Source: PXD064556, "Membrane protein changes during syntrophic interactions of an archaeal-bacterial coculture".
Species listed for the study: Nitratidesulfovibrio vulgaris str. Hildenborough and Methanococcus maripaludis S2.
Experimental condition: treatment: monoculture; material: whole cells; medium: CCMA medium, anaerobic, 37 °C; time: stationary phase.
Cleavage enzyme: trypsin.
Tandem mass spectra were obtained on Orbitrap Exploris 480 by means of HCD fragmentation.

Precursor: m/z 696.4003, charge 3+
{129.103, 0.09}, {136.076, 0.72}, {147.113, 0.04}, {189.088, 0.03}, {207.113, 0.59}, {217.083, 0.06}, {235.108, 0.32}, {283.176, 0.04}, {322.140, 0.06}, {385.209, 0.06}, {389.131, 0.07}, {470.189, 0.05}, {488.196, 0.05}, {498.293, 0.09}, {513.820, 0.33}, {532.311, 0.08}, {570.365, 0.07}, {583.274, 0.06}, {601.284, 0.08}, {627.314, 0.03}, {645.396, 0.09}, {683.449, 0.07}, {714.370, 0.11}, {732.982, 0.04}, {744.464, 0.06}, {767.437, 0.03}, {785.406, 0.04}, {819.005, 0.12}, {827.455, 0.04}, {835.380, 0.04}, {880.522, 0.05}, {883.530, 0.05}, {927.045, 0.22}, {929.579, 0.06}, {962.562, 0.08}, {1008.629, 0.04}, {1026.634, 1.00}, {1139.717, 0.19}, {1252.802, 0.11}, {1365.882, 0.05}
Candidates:
1. YASEGDVLLIPGKVLGAGSLK | 0.50
2. YASEGDVILIPGKVLGAGSLK | 0.50
I/L variants: identical fragment masses.
Observed mass: 2086.179 Da
Ion assignments (top candidate):
{129.103, 0.09} (y1-H2O), {136.076, 0.72} (Imm-Y), {147.113, 0.04} (y1), {189.088, 0.03} (internal SE-CO), {207.113, 0.59} (a2), {217.083, 0.06} (internal SE), {235.108, 0.32} (b2), {283.176, 0.04} (internal PGK), {322.140, 0.06} (b3), {385.209, 0.06} (internal GDVL), {389.131, 0.07} (internal SEGD), {470.189, 0.05} (?), {488.196, 0.05} (?), {498.293, 0.09} (?), {513.820, 0.33} (y11^2), {532.311, 0.08} (y6), {570.365, 0.07} (y12^2), {583.274, 0.06} (?), {601.284, 0.08} (?), {627.314, 0.03} (?), {645.396, 0.09} (y7), {683.449, 0.07} (y14^2), {714.370, 0.11} (?), {732.982, 0.04} (y15^2), {744.464, 0.06} (y8), {767.437, 0.03} (?), {785.406, 0.04} (?), {819.005, 0.12} (y17^2), {827.455, 0.04} (?), {835.380, 0.04} (b8), {880.522, 0.05} (?), {883.530, 0.05} (y18^2), {927.045, 0.22} (y19^2), {929.579, 0.06} (y10), {962.562, 0.08} (y20^2), {1008.629, 0.04} (y11-H2O), {1026.634, 1.00} (y11), {1139.717, 0.19} (y12), {1252.802, 0.11} (y13), {1365.882, 0.05} (y14)